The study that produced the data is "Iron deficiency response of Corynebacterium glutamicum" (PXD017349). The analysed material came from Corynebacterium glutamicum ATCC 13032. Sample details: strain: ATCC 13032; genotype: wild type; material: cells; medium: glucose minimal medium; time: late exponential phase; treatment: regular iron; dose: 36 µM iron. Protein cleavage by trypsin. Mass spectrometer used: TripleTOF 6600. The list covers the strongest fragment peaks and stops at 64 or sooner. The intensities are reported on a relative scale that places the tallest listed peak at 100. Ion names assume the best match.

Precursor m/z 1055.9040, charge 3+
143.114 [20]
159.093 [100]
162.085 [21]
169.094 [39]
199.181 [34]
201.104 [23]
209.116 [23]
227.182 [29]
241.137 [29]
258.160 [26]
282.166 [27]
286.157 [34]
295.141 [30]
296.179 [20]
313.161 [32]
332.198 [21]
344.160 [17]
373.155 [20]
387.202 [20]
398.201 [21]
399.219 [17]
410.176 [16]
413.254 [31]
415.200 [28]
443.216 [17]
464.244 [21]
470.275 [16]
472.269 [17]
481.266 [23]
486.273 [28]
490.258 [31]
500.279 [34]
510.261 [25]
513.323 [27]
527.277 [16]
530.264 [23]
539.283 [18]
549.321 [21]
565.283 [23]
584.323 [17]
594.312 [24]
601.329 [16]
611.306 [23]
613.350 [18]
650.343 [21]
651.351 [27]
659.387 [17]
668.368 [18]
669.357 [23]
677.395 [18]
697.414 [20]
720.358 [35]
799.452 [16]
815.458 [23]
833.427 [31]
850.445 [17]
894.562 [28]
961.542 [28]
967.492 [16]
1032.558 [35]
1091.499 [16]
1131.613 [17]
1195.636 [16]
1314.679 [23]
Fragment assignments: 332.198 is y3 +NAK, 490.258 is y5 +GT, 720.358 is y7 +TE, 833.427 is y8 +L, 961.542 is y9 +K, 481.266 is y9^2, 1032.558 is y10 +A, 413.254 is b3 +LIW, 472.269 is y9-H2O^2, 1314.679 is y13-NH3, 199.181 is a2, 159.093 is immonium W
Best match: LIWVETPTNPALGITDIEAVAKLTEGTNAK [0.60]